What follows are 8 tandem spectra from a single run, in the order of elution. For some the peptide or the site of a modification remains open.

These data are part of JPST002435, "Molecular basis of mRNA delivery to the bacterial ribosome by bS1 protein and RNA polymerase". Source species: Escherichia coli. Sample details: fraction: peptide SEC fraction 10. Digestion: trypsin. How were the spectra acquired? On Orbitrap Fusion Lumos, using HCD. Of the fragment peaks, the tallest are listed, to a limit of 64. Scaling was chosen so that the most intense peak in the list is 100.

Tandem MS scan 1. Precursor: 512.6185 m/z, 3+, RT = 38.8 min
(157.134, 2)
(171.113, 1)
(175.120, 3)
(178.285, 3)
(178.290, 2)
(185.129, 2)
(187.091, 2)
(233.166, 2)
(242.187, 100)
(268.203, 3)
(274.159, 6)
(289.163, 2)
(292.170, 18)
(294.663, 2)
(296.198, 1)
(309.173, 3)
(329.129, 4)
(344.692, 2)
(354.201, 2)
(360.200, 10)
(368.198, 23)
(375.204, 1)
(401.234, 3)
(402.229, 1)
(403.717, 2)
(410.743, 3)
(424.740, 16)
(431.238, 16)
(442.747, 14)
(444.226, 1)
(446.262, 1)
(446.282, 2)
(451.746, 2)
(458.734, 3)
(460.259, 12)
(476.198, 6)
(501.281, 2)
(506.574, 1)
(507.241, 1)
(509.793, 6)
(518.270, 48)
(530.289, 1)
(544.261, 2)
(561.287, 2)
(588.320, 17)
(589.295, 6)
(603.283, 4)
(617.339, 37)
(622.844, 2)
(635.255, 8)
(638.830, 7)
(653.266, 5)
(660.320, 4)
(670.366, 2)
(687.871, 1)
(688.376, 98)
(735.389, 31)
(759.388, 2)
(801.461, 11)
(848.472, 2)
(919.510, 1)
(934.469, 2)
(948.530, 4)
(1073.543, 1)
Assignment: unidentified

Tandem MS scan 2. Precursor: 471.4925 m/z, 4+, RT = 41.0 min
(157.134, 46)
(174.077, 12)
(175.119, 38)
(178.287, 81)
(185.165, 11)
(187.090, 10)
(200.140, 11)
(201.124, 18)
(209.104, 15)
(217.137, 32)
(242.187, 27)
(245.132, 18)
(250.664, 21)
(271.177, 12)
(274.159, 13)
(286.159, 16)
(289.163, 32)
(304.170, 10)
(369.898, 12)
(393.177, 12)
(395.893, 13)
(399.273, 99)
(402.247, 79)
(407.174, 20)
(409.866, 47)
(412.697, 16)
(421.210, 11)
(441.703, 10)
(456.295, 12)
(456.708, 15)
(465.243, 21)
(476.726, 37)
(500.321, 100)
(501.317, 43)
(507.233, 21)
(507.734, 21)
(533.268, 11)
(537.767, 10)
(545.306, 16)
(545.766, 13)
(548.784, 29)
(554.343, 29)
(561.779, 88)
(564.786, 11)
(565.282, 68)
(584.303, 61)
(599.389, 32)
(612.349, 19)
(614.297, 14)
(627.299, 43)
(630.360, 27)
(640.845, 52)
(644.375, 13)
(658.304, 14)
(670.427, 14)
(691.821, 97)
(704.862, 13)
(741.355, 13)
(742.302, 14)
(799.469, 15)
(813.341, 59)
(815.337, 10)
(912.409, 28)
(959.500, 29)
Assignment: GRE(+14.02)MAHQQIGMEVLNR (55%); GR(+14.02)EMAHQQIGMEVLNR (30%)
Assignments (best match):
175.119  y1
289.163  y2
402.247  y3
412.697  b7++
476.726  b8++
501.317  y4
533.268  b9++
561.779  b10++
612.349  y5-H2O
627.299  b11++
630.360  y5
691.821  b12++
741.355  b13++

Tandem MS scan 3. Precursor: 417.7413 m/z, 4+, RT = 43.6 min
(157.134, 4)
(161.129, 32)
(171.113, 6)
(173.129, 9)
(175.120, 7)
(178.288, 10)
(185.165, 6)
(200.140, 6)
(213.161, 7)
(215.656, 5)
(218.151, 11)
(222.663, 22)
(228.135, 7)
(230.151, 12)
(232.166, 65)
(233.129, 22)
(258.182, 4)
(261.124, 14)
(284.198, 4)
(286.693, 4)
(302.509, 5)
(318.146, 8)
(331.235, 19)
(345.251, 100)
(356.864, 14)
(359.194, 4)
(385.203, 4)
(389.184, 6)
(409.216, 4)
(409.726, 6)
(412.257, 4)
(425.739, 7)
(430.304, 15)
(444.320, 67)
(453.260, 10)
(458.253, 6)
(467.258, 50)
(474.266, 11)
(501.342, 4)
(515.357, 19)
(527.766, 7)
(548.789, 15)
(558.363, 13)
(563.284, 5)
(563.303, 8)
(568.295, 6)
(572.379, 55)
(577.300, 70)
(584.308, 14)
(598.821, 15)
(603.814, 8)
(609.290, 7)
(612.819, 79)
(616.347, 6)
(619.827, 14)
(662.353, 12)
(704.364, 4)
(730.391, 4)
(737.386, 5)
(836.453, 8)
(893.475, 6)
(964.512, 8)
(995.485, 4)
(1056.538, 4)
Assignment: none found

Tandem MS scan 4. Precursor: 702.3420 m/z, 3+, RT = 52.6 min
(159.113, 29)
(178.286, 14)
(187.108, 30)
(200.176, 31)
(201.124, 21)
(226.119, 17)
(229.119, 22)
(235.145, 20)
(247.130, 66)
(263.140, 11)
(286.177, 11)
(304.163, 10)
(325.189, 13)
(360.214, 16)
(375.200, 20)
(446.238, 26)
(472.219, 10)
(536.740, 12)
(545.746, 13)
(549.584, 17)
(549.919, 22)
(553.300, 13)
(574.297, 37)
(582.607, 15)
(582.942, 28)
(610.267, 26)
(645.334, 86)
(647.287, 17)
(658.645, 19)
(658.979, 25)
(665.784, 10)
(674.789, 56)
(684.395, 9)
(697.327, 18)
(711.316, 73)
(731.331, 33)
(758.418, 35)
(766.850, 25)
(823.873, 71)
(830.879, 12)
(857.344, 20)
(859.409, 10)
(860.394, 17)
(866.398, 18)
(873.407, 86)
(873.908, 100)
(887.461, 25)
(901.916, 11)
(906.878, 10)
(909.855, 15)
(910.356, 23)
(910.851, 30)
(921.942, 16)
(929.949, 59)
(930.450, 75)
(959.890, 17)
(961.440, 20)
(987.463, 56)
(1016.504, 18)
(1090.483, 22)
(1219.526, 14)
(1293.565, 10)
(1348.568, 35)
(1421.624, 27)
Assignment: VYAGN(+0.98)EHNHAAQQPQVLDI (40%); VYAGNEHN(+0.98)HAAQQPQVLDI (30%); VYAGNEHNHAAQ(+0.98)QPQVLDI (10%)
Assignments (best match):
229.119  y2-H2O
235.145  a2
247.130  y2
263.140  b2
325.189  internal PQV
360.214  y3
553.300  internal PQVLD
647.287  b12++
684.395  y6
711.316  b13++
823.873  b15++
873.407  b16++
873.908  b16++ isotope
921.942  y17++
929.949  b17++
930.450  b17++ isotope
987.463  b18++
1293.565  b12
1421.624  b13

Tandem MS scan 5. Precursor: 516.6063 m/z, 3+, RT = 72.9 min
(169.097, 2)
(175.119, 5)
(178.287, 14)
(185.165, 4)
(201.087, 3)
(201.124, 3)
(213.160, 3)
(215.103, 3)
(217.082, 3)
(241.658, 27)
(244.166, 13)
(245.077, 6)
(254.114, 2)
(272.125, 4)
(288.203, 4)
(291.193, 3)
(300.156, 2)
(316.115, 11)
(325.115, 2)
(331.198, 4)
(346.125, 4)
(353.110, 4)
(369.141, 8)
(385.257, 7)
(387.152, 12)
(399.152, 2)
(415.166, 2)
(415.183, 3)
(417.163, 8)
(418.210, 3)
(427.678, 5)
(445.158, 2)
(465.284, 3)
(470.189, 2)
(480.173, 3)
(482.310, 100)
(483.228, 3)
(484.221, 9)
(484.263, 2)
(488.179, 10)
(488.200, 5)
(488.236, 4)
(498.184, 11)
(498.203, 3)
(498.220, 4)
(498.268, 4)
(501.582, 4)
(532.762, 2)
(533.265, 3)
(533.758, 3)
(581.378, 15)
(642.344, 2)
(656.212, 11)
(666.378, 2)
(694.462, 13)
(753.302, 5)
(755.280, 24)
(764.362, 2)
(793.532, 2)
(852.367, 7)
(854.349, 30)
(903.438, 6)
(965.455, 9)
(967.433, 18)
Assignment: ASGTDEAVVLVPPIR, carrying an aluminium ion in place of three protons (+23.958 Da) at an undetermined site (90%)
Assignments:
175.119  y1
185.165  internal VL-CO
201.087  internal EA
213.160  internal VL
241.658  y4++
288.203  y2
291.193  y5++
300.156  internal EAV
385.257  y3
465.284  y4-NH3
482.310  y4
581.378  y5
656.212  b7
694.462  y6
755.280  b8
793.532  y7
854.349  b9
967.433  b10

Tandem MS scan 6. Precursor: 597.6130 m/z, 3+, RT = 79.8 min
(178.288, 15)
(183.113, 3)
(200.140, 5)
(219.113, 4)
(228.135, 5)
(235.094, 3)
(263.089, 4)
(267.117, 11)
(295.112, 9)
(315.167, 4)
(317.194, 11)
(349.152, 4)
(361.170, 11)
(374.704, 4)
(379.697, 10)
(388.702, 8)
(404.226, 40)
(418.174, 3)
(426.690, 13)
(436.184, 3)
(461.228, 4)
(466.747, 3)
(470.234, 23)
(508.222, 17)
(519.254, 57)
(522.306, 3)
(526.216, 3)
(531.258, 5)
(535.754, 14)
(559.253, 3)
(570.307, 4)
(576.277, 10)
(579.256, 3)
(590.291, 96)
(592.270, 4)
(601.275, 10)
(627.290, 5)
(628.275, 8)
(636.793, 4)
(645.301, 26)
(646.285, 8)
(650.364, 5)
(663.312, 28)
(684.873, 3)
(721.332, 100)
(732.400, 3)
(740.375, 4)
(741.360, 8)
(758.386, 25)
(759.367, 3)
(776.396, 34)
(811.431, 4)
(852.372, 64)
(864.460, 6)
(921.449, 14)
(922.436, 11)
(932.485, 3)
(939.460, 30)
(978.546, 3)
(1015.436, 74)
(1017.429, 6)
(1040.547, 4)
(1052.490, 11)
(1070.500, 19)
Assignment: QVSFNSIYMMADSGAR(+14.02) (85%)
Assignments:
200.140  a2
228.135  b2
235.094  internal MM-CO
263.089  internal MM
267.117  internal YM-CO
295.112  internal YM
315.167  b3
317.194  y3
349.152  internal SFN
361.170  y7++
404.226  y4
418.174  y8-NH3++
426.690  y8++
436.184  internal SFNS
508.222  y9++
519.254  y5
559.253  b5-NH3
576.277  b5
590.291  y6
645.301  b6-H2O
646.285  b6-NH3
663.312  b6
721.332  y7
758.386  b7-H2O
759.367  b7-NH3
776.396  b7
852.372  y8
921.449  b8-H2O
922.436  b8-NH3
939.460  b8
1015.436  y9
1052.490  b9-H2O
1070.500  b9

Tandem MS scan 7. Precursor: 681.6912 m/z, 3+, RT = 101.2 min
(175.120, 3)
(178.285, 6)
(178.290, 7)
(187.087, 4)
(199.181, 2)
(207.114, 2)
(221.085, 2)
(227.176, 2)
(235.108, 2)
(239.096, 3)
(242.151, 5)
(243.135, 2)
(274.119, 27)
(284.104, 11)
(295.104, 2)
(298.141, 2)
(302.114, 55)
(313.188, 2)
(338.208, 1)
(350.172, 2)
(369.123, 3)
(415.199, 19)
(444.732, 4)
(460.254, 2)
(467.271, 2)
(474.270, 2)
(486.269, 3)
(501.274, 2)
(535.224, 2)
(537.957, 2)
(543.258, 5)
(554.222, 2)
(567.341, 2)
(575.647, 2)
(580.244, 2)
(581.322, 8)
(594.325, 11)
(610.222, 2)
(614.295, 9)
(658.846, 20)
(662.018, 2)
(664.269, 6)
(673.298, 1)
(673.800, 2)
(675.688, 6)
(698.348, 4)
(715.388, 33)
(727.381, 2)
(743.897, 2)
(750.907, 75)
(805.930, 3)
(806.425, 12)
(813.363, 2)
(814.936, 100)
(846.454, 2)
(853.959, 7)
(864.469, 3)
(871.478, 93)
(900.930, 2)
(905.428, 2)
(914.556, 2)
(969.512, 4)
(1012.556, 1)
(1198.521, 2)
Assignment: DWLQAIESVIREE(+14.02)GVER (25%); DWLQAIESVIRE(+14.02)EGVER (25%); DWLQAIESVIREEGVE(+14.02)R (25%); DWLQAIESVIR(+14.02)EEGVER (15%)
Assignments (best match):
175.120  y1
242.151  internal LQ
243.135  internal IE
274.119  a2
284.104  b2-H2O
302.114  b2
313.188  internal LQA
415.199  b3
444.732  y7++
460.254  y4
501.274  y8++
543.258  b4
581.322  y15+++
594.325  y10++
614.295  b5
658.846  y11++
675.688  p-H2O+++
715.388  y12++
727.381  b6
750.907  y13++
805.930  y14-H2O++
806.425  y14-NH3++
814.936  y14++
871.478  y15++

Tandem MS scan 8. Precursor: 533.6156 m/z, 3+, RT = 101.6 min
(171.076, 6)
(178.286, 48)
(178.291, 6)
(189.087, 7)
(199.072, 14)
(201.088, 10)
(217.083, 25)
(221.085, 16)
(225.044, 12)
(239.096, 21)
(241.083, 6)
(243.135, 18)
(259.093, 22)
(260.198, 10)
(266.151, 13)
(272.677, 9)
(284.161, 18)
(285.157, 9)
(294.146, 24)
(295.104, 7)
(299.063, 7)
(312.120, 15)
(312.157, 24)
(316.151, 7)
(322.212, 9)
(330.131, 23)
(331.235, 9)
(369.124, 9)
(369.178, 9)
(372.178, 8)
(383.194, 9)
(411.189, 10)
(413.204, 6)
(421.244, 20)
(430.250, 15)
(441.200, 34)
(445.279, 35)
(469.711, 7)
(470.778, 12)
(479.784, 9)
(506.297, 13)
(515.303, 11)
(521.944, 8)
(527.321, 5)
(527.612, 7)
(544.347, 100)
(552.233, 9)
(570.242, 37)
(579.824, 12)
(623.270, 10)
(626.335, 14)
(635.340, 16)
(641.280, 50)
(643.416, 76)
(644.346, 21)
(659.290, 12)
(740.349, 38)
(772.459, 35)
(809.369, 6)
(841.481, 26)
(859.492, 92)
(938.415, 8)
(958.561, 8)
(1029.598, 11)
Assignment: ES(-18.01)IEEAVSEVVNALK (25%); ESIE(-18.01)EAVSEVVNALK (25%); E(-18.01)SIEEAVSEVVNALK (20%); ESIEE(-18.01)AVSEVVNALK (15%)
Assignments (best match):
171.076  a2
189.087  internal SE-CO
199.072  b2
201.088  internal EA
217.083  internal SE
241.083  internal EE-H2O
243.135  internal IE
259.093  internal EE
260.198  y2
272.677  y5++
284.161  a3
285.157  internal VNA
294.146  b3-H2O
312.120  internal EEA-H2O
312.157  b3
316.151  internal VSE
322.212  y6++
330.131  internal EEA
331.235  y3
372.178  internal IEE
413.204  a4
421.244  y8-H2O++
430.250  y8++
441.200  b4
445.279  y4
470.778  y9-H2O++
479.784  y9++
506.297  y10-H2O++
515.303  y10++
527.321  y5-NH3
527.612  p-H2O+++
544.347  y5
552.233  b5-H2O
570.242  b5
579.824  y11++
623.270  b6-H2O
635.340  y12-H2O++
641.280  b6
643.416  y6
644.346  y12++
740.349  b7
772.459  y7
809.369  b8-H2O
841.481  y8-H2O
859.492  y8
938.415  b9-H2O
958.561  y9
1029.598  y10